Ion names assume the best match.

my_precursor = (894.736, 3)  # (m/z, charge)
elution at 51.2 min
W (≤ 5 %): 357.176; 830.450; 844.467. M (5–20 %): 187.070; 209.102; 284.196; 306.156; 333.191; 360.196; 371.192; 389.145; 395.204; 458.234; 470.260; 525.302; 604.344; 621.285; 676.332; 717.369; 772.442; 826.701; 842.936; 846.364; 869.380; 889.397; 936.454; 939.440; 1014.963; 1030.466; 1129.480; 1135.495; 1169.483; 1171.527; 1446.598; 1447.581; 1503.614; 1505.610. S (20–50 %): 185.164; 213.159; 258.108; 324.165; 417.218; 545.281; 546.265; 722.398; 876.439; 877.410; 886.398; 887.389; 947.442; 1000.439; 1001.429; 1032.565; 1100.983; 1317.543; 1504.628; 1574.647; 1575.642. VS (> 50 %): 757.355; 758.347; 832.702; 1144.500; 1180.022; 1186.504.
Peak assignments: 676.332 -> y6 | 947.442 -> y9 | 1014.963 -> y19++ | 1100.983 -> y21++ | 1144.500 -> y22++ | 1180.022 -> y23++ | 832.702 -> y24+++ | 324.165 -> b3 | 395.204 -> b4 | 939.440 -> b19++ | 1135.495 -> y22-H2O++ | 1171.527 -> y23-NH3++ | 306.156 -> b3-H2O | 1504.628 -> b15-NH3 | 258.108 -> internal DAA | 357.176 -> internal VDAA
Peptide call: SVHASGDASHTARDEVDAAESTPTDR
Probability correct: 0.90
Alternative assignments: none found
PTMs: none | Monoisotopic mass: 2681.1913 Da | Protein: Band 4.1-like protein 3 (Epb41l3, Q9WV92) | Organism: Mus musculus | Specificity: one end was not made by the enzyme | Residues whose order the peaks leave open: S1-V2, G6-D7, A8-D17, S21-R26

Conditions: In terms of species, the sample is from Mus musculus. Experimental condition: genotype: wild type. For digestion, trypsin was used. Setup: Q Exactive Plus, HCD.